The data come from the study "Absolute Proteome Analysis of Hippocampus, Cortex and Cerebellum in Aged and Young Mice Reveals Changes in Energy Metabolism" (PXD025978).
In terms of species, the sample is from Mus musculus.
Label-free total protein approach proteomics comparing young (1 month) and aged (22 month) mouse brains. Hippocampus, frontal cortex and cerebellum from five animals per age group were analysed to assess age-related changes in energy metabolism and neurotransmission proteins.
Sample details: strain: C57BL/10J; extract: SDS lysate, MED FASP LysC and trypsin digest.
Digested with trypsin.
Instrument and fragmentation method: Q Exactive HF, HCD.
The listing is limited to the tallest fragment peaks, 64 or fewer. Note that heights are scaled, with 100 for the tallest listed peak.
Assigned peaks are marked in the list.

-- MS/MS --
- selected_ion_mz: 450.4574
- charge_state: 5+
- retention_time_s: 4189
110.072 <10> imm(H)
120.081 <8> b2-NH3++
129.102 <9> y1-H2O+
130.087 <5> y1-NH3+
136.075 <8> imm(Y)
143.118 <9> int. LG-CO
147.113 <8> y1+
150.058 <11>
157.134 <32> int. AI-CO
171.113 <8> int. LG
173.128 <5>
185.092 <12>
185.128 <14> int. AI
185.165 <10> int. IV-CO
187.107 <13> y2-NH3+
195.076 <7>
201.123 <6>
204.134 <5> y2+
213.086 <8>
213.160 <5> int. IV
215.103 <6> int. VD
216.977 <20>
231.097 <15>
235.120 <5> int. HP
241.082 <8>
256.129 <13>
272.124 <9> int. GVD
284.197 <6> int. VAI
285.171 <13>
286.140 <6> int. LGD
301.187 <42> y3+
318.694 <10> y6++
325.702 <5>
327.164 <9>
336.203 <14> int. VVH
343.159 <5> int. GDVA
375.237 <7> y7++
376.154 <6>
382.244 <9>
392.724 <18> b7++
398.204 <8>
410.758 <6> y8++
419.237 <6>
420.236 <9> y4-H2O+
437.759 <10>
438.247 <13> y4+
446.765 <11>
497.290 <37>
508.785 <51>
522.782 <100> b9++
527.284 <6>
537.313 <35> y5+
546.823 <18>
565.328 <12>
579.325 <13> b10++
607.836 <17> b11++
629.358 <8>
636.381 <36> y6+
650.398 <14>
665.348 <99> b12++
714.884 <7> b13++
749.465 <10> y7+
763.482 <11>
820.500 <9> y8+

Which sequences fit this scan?
VRGVDRTPYLGDVAIVVHPGK 99%

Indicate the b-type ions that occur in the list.
b7, b9, b10, b11, b12 and b13.

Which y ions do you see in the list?
y1, y2, y3, y4, y5, y6, y7 and y8.

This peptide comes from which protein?
Dihydropyrimidinase-related protein 5 (Dpysl5, Q9EQF6), residues 484 to 504.

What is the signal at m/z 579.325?
At m/z 579.325: b10++, corresponding to the first 10 residues (VRGVDRTPYL), charge 2+.